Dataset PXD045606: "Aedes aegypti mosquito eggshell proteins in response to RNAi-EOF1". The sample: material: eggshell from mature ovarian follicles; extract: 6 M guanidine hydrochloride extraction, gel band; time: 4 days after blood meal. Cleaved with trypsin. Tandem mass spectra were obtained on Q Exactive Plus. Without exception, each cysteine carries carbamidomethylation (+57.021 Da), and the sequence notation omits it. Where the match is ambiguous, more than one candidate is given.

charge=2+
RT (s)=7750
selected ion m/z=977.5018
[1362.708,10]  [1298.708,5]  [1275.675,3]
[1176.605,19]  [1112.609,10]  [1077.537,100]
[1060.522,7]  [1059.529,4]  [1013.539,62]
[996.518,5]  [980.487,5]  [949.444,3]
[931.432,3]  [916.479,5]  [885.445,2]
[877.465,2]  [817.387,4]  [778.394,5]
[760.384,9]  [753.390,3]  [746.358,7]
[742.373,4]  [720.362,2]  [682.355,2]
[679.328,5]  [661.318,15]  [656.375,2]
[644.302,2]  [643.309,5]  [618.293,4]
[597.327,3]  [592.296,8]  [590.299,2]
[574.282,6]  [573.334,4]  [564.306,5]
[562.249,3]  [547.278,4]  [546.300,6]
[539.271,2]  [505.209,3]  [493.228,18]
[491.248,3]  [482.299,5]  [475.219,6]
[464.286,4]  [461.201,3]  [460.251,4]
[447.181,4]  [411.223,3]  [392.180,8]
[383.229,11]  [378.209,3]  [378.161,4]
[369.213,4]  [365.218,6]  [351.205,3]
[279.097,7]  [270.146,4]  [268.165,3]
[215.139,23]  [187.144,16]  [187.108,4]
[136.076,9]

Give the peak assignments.
Imm-Y 136.076
internal VS 187.108
a2 187.144
b2 215.139
internal YD 279.097
internal SVVP 383.229
internal LYD 392.180
y4 460.251
b4-H2O 475.219
internal LYDV 491.248
b4 493.228
internal PPYM(+15.99) 505.209
y9++ 539.271
a5 564.306
y5 573.334
b5-H2O 574.282
b5 592.296
internal PPYM(+15.99)I 618.293
y6-CH4SO 656.375
b6-H2O 661.318
b6 679.328
y6 720.362
internal PPYM(+15.99)IQ 746.358
b7-H2O 760.384
b7 778.394
b8 877.465
y8 980.487
y9-CH4SO 1013.539
y9 1077.537
y10-CH4SO 1112.609
y10 1176.605
y11 1275.675
y12-CH4SO 1298.708
y12 1362.708

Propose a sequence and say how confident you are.
#1 TLYDVSVVPPYM(+15.99)IQANK - 99%

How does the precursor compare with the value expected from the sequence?
Theoretical m/z = 977.5032, thus error = -1.4 ppm.

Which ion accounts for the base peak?
The peak at m/z 1077.537 is the ion y9, which here means the last 9 residues (PPYMIQANK), charge 1+.

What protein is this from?
AAEL006126-PA (AaeL_AAEL006126, Q177I5), residues 199 to 215; number of other genes with the same peptide: 2.